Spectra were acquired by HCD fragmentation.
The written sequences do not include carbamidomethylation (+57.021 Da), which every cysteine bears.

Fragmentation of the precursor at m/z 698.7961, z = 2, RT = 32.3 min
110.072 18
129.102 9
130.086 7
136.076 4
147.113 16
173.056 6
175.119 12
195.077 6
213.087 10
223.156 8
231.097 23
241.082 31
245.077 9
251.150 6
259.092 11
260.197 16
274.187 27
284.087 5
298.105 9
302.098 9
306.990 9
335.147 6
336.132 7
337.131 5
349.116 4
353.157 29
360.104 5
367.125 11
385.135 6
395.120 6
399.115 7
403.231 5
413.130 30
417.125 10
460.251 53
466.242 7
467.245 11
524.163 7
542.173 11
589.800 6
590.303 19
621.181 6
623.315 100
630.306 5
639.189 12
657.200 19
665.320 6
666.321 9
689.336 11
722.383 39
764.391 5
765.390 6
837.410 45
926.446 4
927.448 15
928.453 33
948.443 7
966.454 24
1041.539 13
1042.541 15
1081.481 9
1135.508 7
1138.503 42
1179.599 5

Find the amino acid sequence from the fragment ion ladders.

The precursor's neutral mass is 1395.578 Da, given m/z 698.7961 and charge 2+.

y ions in order from the C-terminus, measured from water plus a proton (19.018):
y1 175.119: +156.101 = R
y2 274.187: +99.068 = V
y3 403.231: +129.044 = E
y4 460.251: +57.020 = G
y5 623.315: +163.064 = Y
y6 722.383: +99.068 = V
y7 837.410: +115.027 = D
y8 966.454: +129.044 = E
y9 1081.481: +115.027 = D
y10 1138.503: +57.022 = G
The last y ion falls 258.08 short of MH+, which corresponds to maybe E + E

From these steps alone: <gap 258.08>GDEDVYGEVR.

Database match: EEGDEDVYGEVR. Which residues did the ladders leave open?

258.08 = EE (calculated 258.085)
Total: 1395.579 Da calculated, 1395.578 Da from the precursor.

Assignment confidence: 99%
Assignments: y5 623.315, y4 460.251, y7 837.410, y10 1138.503, y6 722.383, b2-H2O 241.082, b4-H2O 413.130, y2 274.187, y8 966.454, a2 231.097, b6-H2O 657.200, y1 175.119, b5-H2O 542.173, b2 259.092, internal GDED 417.125, internal EGD 302.098, y9 1081.481, b3-H2O 298.105, internal DE 245.077, y8-H2O 948.443, internal GD 173.056, internal DED 360.104, internal EGD-H2O 284.087, y3 403.231, imm(Y) 136.076